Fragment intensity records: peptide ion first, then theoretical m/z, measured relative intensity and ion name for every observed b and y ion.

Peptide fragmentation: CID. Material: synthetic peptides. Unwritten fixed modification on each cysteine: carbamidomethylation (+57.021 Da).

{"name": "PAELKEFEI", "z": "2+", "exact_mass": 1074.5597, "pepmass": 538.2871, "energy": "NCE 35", "Mz": [169.097,261.145,270.163,298.140,333.179,334.684,408.213,408.219,411.224,454.242,472.740,665.350,668.361,778.435,815.430,907.477,944.472,978.514], "abundance": [260,67,33,419,8,31,143,143,490,85,1000,512,113,481,371,964,500,423], "ann": ["b2","y2","b5 2+","b3","y5 2+","b6 2+","y3","b7 2+","b4","y7 2+","b8 2+","y5","b6","y6","b7","y7","b8","y8"]}

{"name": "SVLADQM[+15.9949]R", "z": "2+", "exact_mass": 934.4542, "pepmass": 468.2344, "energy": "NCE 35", "Mz": [175.119,187.108,283.124,300.192,318.642,322.154,371.229,375.184,424.718,450.213,486.256,565.240,614.314,636.277,749.361,761.350], "abundance": [16,182,2,175,1,31,97,1000,15,60,22,229,12,393,472,19], "ann": ["y1","b2","y4 2+","b3","y5 2+","y2","b4","y6 2+","y7 2+","y3","b5","y4","b6","y5","y6","b7"]}

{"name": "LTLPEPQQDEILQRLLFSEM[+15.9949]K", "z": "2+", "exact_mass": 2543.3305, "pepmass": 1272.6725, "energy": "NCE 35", "Mz": [423.191,425.276,510.223,554.318,651.371,657.291,697.397,761.919,770.375,779.430,819.432,831.446,883.459,883.461,887.989,907.488,944.531,947.491,996.017,1018.065,1022.515,1039.560,1060.538,1061.581,1126.102,1151.558,1167.619,1264.642,1280.703,1377.726,1393.787,1505.785,1522.830,1637.857,1661.886,1765.915,1774.970,1888.054,1893.974,1991.027], "abundance": [16,3,88,16,4,103,7,14,52,9,34,15,40,40,4,32,15,14,1000,20,122,85,58,10,48,56,95,14,53,25,70,35,305,75,68,27,94,231,10,113], "ann": ["y3","b4","y4","b5","b6","y5","y11 2+","y12 2+","y6","b7","y13 2+","b14 2+","y7","y14 2+","b15 2+","b8","b16 2+","y15 2+","y16 2+","b17 2+","b9","y8","y17 2+","b18 2+","b19 2+","b10","y9","b11","y10","b12","y11","b13","y12","y13","b14","y14","b15","b16","y15","y16"]}

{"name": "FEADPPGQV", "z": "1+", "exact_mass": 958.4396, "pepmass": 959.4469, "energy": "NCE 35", "Mz": [277.118,303.166,348.155,400.219,463.182,497.272,560.235,612.299,657.288,683.336,714.309,812.378,842.368], "abundance": [1,2,1,51,1,1000,17,71,12,26,52,2,380], "ann": ["b2","y3","b3","y4","b4","y5","b5","y6","b6","y7","b7","y8","b8"]}

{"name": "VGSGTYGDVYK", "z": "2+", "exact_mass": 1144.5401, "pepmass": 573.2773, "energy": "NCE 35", "Mz": [244.129,291.150,301.151,310.176,372.682,402.198,409.245,423.206,451.716,495.232,523.743,524.271,565.262,581.293,622.283,737.310,744.356,836.378,845.404,902.425,989.457,999.442,1046.479], "abundance": [35,2,12,156,7,34,119,14,8,116,55,45,1000,172,9,51,302,71,127,151,170,64,117], "ann": ["b3","y5 2+","b4","y2","y6 2+","b5","y3","y7 2+","y8 2+","y9 2+","y10 2+","y4","b6","y5","b7","b8","y6","b9","y7","y8","y9","b10","y10"]}

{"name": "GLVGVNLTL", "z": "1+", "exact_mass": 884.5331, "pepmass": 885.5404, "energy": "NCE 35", "Mz": [270.181,327.203,346.234,426.271,460.277,540.314,559.345,616.366,653.398,715.435,754.446,828.519], "abundance": [7,45,2,130,92,95,20,141,1000,333,888,5], "ann": ["b3","b4","y3","b5","y4","b6","y5","y6","b7","y7","b8","y8"]}

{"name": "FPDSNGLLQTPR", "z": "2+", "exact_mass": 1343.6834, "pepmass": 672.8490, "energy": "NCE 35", "Mz": [245.128,272.172,360.155,364.227,373.219,447.187,493.275,501.278,561.230,599.315,614.362,618.252,727.446,731.336,784.468,844.420,898.510,972.479,985.543,1073.526,1100.569,1170.579,1197.622], "abundance": [58,160,110,3,308,62,19,365,85,1000,654,41,166,62,437,61,228,96,285,37,356,8,37], "ann": ["b2","y2","b3","y6 2+","y3","b4","y9 2+","y4","b5","y11 2+","y5","b6","y6","b7","y7","b8","y8","b9","y9","b10","y10","b11","y11"]}

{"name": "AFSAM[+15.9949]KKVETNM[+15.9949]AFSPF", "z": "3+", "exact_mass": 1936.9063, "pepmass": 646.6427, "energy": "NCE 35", "Mz": [219.113,263.139,306.145,350.171,377.182,390.707,440.241,497.239,504.763,524.217,555.287,568.277,612.308,652.312,685.826,707.855,715.312,721.344,780.407,781.373,794.879,816.892,829.355,838.395,860.408,879.476,886.921,930.403,1008.518,1059.445,1109.566,1158.514,1223.609,1370.644], "abundance": [1,168,1,68,1,1,3,6,7,4,14,8,9,1,17,2,2,29,3,2,180,2,146,1000,10,1,13,2,1,1,1,1,1,1], "ann": ["b2","y2","b3","y3","b4","b7 2+","b8 2+","y4","b9 2+","b5","b10 2+","y5","b11 2+","b6","b12 2+","y12 2+","y6","b13 2+","b7","y13 2+","b14 2+","y14 2+","y7","b15 2+","y15 2+","b8","b16 2+","y8","b9","y9","b10","y10","b11","b12"]}

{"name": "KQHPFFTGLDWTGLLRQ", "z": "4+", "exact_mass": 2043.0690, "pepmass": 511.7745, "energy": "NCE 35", "Mz": [147.076,213.452,246.140,257.161,262.475,265.176,293.687,296.157,303.178,315.164,319.674,344.211,352.859,391.201,393.208,394.220,416.262,437.251,443.732,453.228,486.910,491.272,505.917,528.785,529.346,551.306,579.817,581.307,586.298,586.367,596.646,630.341,633.341,638.341,639.332,679.338,687.415,729.862,758.373,777.409,785.409,814.915,871.457,873.494,886.457,894.465,943.478,958.494,988.521,1158.627,1171.589], "abundance": [34,8,9,8,10,31,101,10,136,12,38,109,20,15,52,77,489,56,18,177,1000,104,97,72,225,15,33,224,764,764,116,33,820,138,95,382,88,215,448,10,8,103,5,4,2,42,3,1,5,1,1], "ann": ["y1","b5 3+","b4 2+","b2","b6 3+","y4 2+","y5 2+","b7 3+","y2","b8 3+","b5 2+","y6 2+","b9 3+","b10 3+","b6 2+","b3","y3","y7 2+","b7 2+","b11 3+","b12 3+","b4","b13 3+","b9 2+","y4","y9 2+","y10 2+","b15 3+","b10 2+","y5","y15 3+","y11 2+","b16 3+","b5","y16 3+","b11 2+","y6","b12 2+","b13 2+","y13 2+","b6","b14 2+","b15 2+","y7","b7","y15 2+","b8","y16 2+","y8","y10","b10"]}

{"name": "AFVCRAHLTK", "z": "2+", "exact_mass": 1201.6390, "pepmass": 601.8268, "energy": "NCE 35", "Mz": [219.113,248.160,285.174,318.181,353.179,361.245,363.224,421.708,443.240,478.212,478.250,492.774,498.303,528.774,566.308,569.341,634.313,705.350,725.442,842.409,885.472,955.493,984.541,1056.541,1131.609], "abundance": [85,224,6,28,6,180,11,366,113,545,545,336,143,528,129,1000,111,205,82,570,174,708,121,190,1], "ann": ["b2","y2","y5 2+","b3","b6 2+","y3","y6 2+","b7 2+","y7 2+","b4","b8 2+","y8 2+","y4","b9 2+","y9 2+","y5","b5","b6","y6","b7","y7","b8","y8","b9","y9"]}

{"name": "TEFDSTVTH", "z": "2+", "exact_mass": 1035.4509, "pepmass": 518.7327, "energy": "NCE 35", "Mz": [156.077,229.124,231.098,257.124,330.153,356.193,378.166,403.688,457.241,493.193,544.273,580.225,659.299,681.273,780.341,806.368,881.389,935.411], "abundance": [114,9,379,28,1,40,80,77,65,101,126,35,201,29,19,1000,122,5], "ann": ["y1","y4 2+","b2","y2","y6 2+","y3","b3","y7 2+","y4","b4","y5","b5","y6","b6","b7","y7","b8","y8"]}

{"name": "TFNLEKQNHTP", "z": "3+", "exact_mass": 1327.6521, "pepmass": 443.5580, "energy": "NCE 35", "Mz": [217.118,249.123,298.643,354.177,362.690,367.198,427.212,431.227,468.220,476.250,483.754,488.248,540.775,556.778,596.279,605.293,607.302,614.309,724.374,733.388,853.416,861.446,966.500,975.489], "abundance": [40,169,14,14,67,7,58,12,7,12,160,9,1000,46,11,28,182,57,9,4,2,2,6,1], "ann": ["y2","b2","y5 2+","y3","y6 2+","b6 2+","y7 2+","b7 2+","y4","b4","y8 2+","b8 2+","y9 2+","b9 2+","y5","b5","b10 2+","y10 2+","y6","b6","y7","b7","y8","b8"]}

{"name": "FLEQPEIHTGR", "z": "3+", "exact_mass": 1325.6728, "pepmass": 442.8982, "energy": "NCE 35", "Mz": [167.098,175.119,232.140,235.627,261.160,292.169,333.188,356.690,390.202,405.217,469.246,470.247,497.753,518.261,533.767,548.277,583.331,590.309,615.314,712.374,744.356,809.426,857.440,937.485], "abundance": [1,1,8,10,187,36,22,11,31,285,56,31,4,28,1000,1,11,161,1,4,12,87,1,1], "ann": ["y3 2+","y1","y2","y4 2+","b2","y5 2+","y3","y6 2+","b3","y7 2+","y8 2+","y4","b8 2+","b4","y9 2+","b9 2+","y5","y10 2+","b5","y6","b6","y7","b7","y8"]}

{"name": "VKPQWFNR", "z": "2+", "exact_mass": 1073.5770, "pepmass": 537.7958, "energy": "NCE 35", "Mz": [175.119,227.145,228.171,289.162,320.184,325.223,375.688,393.719,424.214,436.230,450.740,453.282,488.262,622.310,639.361,750.368,786.430,847.421,900.473,975.516], "abundance": [3,2,116,4,1,2,1,1,478,19,1,4,61,51,7,15,3,1000,7,1], "ann": ["y1","b4 2+","b2","y2","b5 2+","b3","y5 2+","b6 2+","y6 2+","y3","b7 2+","b4","y7 2+","y4","b5","y5","b6","y6","b7","y7"]}